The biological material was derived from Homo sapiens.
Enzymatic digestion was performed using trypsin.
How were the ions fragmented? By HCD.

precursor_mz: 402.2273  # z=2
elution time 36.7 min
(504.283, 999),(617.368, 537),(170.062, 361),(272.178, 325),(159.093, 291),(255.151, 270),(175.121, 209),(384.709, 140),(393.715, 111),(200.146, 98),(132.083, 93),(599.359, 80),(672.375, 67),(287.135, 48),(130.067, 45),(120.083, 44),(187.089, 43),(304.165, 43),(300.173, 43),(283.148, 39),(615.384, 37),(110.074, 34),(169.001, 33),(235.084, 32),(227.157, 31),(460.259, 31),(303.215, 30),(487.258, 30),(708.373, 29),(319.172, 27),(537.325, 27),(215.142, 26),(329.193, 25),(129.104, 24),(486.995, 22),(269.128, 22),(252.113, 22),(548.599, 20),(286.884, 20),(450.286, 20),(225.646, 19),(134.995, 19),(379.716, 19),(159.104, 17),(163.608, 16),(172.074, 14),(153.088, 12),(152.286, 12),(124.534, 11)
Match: WLTVER, 0.90
PTMs: none
Calculated monoisotopic mass: 802.4337 Da
Precursor error: +7.8 ppm
Matched intensity: 60%
Cleavages seen: 4 of 5
From protein: RAD50-interacting protein 1 (RINT1, Q6NUQ1)
Species: Homo sapiens
Observed mass: 802.440 Da
Order taken from the database: T3-V4
Ion assignments:
y4	504.283
y5	617.368
a2	272.178
Imm-W	159.093
y1	175.121
parent-NH3^2+	393.715
y5-H2O	599.359
y2-NH3	287.135
y2	304.165
b2	300.173
y4-NH3	487.258
LT internal	215.142